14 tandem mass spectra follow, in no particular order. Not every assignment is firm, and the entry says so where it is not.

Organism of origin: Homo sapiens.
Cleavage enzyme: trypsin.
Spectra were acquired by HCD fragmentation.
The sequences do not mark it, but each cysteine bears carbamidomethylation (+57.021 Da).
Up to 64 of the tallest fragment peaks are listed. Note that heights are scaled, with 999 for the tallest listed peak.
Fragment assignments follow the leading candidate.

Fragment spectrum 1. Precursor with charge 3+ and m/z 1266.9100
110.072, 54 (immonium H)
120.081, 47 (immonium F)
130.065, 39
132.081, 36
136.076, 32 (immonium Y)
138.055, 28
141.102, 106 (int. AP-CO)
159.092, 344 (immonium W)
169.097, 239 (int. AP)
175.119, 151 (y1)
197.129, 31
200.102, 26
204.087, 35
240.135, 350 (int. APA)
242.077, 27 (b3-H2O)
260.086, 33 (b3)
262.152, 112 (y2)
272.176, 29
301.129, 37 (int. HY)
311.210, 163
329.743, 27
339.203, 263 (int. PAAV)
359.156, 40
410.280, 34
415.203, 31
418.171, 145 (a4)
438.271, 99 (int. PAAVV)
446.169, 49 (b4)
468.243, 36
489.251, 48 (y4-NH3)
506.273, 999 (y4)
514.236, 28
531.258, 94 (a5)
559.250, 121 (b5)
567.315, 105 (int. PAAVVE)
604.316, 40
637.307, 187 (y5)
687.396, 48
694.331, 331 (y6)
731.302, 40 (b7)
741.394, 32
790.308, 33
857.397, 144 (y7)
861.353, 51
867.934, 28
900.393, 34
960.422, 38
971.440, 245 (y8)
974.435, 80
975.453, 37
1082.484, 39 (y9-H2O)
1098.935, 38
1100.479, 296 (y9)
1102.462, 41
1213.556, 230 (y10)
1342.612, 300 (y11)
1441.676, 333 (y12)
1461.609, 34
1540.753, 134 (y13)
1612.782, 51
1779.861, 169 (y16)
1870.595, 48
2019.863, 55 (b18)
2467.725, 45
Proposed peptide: GSDWLGDQDAIHYMTEQ[Deamidated]APAAVVELENYGMPFSR
Probability correct: 0.35
Could also be: GSDWLGDQ[Deamidated]DAIHYMTEQAPAAVVELENYGMPFSR (prob. 0.35); GSDWLGDQDAIHYMTEQAPAAVVELENYGMPFSR picked at isotope +1 (prob. 0.30)

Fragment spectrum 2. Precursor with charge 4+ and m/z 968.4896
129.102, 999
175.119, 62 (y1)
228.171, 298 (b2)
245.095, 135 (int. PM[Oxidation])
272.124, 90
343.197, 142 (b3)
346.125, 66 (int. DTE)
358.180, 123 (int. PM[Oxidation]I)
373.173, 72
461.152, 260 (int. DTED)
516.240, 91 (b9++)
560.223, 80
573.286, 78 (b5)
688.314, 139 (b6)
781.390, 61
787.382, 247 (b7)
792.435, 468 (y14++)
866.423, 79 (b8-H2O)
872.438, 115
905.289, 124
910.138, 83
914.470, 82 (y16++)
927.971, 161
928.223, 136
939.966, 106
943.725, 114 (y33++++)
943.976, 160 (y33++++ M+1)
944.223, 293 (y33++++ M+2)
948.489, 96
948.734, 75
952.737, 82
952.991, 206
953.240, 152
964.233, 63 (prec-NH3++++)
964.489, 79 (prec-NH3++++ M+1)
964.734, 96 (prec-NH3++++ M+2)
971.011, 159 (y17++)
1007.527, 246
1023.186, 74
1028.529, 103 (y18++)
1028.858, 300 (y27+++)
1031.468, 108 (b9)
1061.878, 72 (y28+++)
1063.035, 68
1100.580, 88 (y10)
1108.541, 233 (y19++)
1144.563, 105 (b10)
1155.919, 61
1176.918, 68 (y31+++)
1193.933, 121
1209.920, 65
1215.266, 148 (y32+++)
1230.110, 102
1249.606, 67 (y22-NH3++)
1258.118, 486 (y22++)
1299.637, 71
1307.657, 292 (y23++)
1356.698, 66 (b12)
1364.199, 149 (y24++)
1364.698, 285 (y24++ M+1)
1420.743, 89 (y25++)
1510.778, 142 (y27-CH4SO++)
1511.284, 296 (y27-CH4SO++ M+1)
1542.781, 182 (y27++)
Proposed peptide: VKDTEDVPM[Oxidation]ILVGNKCDLEDERVVGKEQGQNLAR
Probability correct: 0.90

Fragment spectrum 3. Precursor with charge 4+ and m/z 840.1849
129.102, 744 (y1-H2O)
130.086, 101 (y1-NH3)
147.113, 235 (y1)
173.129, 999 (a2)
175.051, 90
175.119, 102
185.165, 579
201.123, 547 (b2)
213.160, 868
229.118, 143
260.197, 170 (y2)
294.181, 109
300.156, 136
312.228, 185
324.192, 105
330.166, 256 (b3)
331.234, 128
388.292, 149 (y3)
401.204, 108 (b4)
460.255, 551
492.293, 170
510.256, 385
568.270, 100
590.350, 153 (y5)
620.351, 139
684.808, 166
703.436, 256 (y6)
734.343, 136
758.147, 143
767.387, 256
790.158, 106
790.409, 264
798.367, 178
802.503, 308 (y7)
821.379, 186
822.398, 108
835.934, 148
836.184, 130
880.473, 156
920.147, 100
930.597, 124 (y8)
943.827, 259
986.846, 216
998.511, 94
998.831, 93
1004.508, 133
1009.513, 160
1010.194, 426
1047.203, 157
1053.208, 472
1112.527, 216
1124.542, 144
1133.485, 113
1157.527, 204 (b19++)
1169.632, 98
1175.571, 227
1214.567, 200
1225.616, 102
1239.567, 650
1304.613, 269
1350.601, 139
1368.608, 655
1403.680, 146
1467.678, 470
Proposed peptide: SLEAQAEKYSQKEDRYEEEIKVLSDKLK picked at isotope +1
Probability correct: 0.85

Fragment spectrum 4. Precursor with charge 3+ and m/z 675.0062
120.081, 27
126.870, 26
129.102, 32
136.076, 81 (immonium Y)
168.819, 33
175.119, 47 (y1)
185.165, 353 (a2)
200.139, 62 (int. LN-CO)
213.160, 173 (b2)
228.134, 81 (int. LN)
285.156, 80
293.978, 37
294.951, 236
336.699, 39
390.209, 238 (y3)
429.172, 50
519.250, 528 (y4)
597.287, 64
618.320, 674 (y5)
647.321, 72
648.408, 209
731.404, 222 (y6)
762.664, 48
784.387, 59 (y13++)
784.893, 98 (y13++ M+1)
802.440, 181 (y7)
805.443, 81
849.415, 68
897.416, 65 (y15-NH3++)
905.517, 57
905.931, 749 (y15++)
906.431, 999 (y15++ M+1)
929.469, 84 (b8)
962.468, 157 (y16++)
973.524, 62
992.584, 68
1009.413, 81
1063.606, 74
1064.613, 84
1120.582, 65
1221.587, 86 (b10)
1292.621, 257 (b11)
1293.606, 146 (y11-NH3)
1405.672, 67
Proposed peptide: VLNETRSQ[Deamidated]YEALVETNR
Probability correct: 0.85
Could also be: VLN[Deamidated]ETRSQYEALVETNR (prob. 0.10)

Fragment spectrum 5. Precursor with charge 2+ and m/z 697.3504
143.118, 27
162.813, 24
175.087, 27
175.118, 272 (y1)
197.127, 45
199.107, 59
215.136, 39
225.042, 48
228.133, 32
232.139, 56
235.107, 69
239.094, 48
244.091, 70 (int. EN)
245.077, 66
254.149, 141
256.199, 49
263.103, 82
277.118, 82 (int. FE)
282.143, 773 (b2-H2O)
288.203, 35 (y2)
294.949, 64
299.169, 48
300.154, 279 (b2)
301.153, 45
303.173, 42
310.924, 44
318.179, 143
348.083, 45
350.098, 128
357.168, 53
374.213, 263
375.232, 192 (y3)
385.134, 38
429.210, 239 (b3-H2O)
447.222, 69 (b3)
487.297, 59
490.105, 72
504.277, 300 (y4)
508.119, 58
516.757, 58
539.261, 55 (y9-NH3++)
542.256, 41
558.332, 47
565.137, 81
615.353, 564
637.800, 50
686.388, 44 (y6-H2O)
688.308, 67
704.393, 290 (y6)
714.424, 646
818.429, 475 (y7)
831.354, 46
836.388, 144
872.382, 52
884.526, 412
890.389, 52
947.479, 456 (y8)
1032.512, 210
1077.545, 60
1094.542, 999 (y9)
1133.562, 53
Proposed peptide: [Acetyl]-EKFENSIESLR
Probability correct: 0.99

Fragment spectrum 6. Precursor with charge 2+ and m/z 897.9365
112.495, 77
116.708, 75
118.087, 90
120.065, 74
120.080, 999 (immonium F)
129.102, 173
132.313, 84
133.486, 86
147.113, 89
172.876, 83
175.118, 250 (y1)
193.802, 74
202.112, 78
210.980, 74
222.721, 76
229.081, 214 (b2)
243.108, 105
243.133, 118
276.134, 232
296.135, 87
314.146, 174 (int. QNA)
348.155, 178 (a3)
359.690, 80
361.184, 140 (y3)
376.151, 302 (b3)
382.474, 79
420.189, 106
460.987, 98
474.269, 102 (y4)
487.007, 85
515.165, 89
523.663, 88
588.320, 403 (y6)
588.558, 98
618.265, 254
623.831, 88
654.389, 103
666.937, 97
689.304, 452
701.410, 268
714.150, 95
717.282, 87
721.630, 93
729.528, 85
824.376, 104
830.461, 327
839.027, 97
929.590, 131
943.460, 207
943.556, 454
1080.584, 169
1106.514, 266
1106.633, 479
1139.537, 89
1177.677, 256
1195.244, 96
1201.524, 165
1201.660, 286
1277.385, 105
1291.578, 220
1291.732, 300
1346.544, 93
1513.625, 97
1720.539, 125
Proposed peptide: [Acetyl]-DAFQNAYLELGGLGER
Probability correct: 0.90

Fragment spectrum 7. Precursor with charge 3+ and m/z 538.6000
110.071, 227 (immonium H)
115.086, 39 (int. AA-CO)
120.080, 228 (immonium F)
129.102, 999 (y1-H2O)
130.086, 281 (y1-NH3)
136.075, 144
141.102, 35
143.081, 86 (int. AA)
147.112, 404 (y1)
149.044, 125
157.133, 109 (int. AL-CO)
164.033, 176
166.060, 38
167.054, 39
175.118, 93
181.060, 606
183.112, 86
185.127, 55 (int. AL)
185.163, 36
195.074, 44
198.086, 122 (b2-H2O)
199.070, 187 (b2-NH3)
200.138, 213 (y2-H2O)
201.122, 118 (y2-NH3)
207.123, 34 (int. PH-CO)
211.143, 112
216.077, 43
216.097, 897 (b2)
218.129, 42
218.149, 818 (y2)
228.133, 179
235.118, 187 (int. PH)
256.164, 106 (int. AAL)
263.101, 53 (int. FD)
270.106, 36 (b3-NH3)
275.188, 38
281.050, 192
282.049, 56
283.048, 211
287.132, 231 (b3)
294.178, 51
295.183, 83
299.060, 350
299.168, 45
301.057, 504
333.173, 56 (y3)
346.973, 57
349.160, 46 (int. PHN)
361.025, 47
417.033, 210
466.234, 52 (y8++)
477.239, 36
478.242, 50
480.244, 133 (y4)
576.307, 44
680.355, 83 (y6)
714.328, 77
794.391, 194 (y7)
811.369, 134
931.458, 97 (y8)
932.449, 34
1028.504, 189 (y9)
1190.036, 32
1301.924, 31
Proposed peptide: SQAALN[Deamidated]PHNTVFDAK
Probability correct: 0.98

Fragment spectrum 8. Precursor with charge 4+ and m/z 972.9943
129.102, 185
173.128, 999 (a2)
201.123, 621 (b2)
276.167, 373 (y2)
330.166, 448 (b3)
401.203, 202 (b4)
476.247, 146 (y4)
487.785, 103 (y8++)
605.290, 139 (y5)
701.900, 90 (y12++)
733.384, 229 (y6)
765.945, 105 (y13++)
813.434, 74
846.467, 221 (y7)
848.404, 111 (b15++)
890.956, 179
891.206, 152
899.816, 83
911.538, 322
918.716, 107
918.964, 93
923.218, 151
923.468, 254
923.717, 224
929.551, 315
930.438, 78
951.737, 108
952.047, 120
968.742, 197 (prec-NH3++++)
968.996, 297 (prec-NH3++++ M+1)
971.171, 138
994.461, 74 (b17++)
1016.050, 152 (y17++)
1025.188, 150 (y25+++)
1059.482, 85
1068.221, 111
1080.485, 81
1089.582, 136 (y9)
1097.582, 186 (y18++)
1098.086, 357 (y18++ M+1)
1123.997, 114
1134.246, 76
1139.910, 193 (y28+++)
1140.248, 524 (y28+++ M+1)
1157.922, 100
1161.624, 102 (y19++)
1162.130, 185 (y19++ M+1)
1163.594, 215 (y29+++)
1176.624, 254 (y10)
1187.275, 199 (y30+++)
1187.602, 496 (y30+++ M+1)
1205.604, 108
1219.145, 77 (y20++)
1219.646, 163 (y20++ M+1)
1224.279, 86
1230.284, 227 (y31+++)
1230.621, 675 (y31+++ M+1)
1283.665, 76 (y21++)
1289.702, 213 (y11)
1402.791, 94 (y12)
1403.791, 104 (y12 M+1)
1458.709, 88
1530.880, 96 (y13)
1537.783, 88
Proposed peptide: SLEAASEKYSEKEDKYEEEIKLLSDKLKEAETR
Probability correct: 0.99

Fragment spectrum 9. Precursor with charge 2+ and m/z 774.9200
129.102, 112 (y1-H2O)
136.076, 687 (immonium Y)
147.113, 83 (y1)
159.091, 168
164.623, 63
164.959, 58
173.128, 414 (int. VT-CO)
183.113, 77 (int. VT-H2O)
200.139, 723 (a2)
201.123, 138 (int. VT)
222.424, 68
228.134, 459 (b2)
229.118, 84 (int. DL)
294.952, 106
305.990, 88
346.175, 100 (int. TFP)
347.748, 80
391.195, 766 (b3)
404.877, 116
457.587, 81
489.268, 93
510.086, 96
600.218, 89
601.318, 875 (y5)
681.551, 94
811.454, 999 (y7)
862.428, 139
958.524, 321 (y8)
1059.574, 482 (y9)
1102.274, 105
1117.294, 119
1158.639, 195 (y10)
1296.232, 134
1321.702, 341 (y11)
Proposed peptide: NLYVTFPIPDLQ[Deamidated]K
Probability correct: 0.99

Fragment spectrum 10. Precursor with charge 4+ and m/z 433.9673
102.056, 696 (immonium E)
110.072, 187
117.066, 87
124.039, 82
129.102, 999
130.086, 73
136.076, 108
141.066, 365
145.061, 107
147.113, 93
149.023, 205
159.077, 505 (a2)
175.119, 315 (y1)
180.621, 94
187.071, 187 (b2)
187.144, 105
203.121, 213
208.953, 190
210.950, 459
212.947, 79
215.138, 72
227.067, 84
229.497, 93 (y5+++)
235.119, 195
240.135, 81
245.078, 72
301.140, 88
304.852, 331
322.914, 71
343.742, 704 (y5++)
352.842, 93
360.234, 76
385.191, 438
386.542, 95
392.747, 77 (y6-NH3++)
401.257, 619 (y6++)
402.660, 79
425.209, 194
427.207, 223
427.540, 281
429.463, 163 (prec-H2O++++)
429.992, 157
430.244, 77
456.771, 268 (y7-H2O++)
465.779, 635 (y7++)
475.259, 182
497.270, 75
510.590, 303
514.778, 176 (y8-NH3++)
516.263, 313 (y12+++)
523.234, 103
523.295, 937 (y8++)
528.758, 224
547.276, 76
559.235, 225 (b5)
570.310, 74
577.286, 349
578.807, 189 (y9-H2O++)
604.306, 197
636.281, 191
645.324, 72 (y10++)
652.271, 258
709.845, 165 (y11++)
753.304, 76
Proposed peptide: GEKEDEDEDVKKRR
Probability correct: 0.99

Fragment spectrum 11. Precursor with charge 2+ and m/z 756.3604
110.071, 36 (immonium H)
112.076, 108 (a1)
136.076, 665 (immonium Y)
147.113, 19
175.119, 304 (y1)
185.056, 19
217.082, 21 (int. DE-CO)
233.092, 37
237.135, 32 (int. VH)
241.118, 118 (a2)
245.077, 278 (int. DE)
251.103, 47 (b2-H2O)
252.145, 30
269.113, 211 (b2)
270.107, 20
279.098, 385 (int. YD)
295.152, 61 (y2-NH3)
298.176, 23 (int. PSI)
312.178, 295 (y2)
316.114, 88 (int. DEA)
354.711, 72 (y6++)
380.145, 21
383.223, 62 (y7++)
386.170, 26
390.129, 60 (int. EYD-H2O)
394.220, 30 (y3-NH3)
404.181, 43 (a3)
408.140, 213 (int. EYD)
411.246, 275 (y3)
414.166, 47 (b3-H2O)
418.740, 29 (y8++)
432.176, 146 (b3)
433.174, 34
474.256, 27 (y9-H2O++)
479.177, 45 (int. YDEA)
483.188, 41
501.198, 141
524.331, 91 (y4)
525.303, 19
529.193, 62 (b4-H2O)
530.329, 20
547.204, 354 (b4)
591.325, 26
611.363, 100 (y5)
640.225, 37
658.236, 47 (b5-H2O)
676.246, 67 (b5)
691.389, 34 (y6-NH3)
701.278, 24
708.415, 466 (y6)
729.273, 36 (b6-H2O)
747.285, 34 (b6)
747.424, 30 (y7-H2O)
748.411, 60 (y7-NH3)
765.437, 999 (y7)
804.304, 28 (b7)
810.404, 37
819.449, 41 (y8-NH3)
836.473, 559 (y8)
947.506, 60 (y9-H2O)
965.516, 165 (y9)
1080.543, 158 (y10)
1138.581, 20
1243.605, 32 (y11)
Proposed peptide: [Acetyl]-PEYDEAGPSIVHR
Probability correct: 0.99

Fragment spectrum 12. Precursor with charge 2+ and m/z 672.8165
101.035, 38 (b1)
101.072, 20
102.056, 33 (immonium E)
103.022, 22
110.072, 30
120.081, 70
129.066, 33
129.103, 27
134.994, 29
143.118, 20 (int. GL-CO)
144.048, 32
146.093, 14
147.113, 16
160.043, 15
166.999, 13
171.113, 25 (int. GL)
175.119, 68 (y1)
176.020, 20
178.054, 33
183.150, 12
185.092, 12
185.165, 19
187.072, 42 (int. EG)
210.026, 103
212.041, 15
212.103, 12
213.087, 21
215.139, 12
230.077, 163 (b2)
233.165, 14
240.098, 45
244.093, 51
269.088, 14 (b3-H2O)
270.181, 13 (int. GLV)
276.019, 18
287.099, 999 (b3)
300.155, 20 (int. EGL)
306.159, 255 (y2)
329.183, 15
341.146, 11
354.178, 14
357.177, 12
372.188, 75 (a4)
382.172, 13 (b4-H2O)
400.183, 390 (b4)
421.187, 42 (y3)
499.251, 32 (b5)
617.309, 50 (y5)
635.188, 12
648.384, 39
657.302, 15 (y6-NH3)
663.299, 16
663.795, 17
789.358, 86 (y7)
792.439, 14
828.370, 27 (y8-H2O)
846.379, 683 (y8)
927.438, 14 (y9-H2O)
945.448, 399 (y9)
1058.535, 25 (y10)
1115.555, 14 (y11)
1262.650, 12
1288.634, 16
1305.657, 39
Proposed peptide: [Carbamyl]-GEGLVGDGPVDMR
Probability correct: 0.99

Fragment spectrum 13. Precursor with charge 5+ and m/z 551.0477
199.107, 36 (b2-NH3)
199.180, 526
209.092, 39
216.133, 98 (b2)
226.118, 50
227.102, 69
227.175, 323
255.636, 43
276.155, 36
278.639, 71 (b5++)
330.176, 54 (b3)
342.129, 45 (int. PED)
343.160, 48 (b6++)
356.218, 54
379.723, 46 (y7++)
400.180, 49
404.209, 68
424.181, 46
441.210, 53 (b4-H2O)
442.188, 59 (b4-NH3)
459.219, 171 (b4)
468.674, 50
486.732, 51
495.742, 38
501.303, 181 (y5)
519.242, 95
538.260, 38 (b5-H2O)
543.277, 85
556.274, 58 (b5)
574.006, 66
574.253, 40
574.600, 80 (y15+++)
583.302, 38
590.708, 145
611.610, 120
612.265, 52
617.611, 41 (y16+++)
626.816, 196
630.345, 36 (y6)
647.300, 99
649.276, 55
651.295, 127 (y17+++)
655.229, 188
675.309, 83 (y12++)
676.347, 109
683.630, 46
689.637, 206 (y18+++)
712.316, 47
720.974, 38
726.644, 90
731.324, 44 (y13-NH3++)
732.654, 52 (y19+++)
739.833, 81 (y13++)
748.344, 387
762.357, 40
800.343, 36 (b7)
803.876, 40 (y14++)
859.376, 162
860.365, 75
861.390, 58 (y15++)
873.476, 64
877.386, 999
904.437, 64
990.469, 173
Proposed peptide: SKNEPEDTEDKEGCQMDKEPSAVK
Probability correct: 0.99

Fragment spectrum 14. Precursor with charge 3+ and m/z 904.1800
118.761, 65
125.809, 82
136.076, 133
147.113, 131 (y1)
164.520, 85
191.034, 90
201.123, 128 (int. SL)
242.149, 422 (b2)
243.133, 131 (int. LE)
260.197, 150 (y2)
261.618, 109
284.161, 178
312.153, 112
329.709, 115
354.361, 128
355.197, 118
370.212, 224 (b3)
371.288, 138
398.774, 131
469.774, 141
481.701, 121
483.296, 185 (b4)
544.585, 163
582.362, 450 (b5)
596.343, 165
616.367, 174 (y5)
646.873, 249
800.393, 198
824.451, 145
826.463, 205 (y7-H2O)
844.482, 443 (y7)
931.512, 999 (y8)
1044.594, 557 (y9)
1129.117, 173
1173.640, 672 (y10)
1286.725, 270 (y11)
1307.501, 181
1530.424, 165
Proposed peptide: IQQLVQDIASLTLLEISDLNELLK picked at isotope +1
Probability correct: 0.85